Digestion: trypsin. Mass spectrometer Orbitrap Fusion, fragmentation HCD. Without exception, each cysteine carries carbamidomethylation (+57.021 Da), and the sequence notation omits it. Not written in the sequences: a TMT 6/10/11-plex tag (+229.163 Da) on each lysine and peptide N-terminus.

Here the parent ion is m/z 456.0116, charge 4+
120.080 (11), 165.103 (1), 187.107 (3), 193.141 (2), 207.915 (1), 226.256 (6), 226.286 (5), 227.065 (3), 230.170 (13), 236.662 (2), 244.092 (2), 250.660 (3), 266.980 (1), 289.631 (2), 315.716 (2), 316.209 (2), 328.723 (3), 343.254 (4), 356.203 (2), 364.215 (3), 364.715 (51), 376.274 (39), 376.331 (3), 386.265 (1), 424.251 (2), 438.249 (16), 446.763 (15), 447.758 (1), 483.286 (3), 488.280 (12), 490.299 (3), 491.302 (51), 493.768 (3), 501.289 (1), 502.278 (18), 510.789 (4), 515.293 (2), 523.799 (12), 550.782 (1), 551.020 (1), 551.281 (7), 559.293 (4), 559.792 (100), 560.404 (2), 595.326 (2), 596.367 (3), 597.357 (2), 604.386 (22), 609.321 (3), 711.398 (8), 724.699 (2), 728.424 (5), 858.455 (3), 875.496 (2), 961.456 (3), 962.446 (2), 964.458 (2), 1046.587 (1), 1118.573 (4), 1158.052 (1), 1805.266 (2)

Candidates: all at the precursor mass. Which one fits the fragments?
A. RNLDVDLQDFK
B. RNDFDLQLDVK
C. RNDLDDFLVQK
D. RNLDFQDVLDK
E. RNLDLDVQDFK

RNLDFQDVLDK, candidate D. Matched b and y ions by option: 5 for A, 5 for B, 5 for C, 12 for D and 5 for E.

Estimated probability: 99%
Annotation: imm F 120.080, tag ion 230.170, int. QD 244.092, b2++ 250.660, b4-NH3++ 356.203, b4++ 364.715, y1 376.274, b5++ 438.249, b2-NH3 483.286, y2 491.302, b6-NH3++ 493.768, b6++ 502.278, b7-H2O++ 550.782, b7-NH3++ 551.281, b7++ 559.792, b3-NH3 596.367, y3 604.386, b8++ 609.321, b4-NH3 711.398, b4 728.424, b5 875.496, b7 1118.573